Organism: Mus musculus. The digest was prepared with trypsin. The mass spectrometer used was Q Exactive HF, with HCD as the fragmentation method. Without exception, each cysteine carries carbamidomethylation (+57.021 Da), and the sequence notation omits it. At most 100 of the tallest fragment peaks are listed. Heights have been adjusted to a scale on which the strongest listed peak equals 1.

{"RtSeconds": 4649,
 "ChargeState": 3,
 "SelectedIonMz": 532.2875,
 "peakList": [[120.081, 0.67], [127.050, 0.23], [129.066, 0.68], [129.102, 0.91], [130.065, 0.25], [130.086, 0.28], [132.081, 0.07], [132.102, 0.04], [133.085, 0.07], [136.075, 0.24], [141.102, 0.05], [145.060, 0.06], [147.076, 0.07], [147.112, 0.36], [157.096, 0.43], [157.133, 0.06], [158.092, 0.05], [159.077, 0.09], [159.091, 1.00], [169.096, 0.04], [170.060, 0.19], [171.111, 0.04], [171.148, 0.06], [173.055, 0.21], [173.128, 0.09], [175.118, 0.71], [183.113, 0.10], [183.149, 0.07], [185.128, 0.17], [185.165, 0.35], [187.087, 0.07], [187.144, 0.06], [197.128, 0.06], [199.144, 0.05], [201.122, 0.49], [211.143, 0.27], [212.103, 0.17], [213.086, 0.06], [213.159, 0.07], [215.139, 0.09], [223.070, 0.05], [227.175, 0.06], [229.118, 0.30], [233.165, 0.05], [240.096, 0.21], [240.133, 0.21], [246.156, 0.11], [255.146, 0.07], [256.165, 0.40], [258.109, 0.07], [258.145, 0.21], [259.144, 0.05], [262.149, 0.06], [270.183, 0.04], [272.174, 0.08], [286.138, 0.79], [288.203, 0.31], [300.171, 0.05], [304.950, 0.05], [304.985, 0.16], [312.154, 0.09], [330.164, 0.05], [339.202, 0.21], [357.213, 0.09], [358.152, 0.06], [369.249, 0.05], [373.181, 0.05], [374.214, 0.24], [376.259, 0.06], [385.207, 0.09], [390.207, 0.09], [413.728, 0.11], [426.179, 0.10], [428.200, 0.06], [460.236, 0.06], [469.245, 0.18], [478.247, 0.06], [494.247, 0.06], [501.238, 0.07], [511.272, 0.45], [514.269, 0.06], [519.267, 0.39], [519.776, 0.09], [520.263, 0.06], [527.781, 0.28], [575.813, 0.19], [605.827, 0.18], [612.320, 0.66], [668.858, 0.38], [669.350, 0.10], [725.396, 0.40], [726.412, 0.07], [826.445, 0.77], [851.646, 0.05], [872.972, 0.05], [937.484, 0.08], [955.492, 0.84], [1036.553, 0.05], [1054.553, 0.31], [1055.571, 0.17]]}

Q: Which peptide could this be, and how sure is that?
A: GDLVGVVETLTHQAR 99%

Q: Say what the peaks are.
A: a2 145.060, y1-17 158.092, b2 173.055, y1 175.118, y2 246.156, internal-VGV 256.165, a3 258.145, b3 286.138, internal-VET-18 312.154, internal-VET 330.164, a4 357.213, internal-LVGV 369.249, y3 374.214, b4 385.207, y7(2+) 413.728, y8-18(2+) 469.245, y8(2+) 478.247, y4-17 494.247, y4 511.272, y9-17(2+) 519.267, y9(2+) 527.781, y11(2+) 605.827, y5 612.320, y6 725.396, y7 826.445, y8-18 937.484, y8 955.492, y9-18 1036.553, y9 1054.553

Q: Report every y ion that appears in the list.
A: y1, y2, y3, y4, y5, y6, y7, y8, y9 and y11.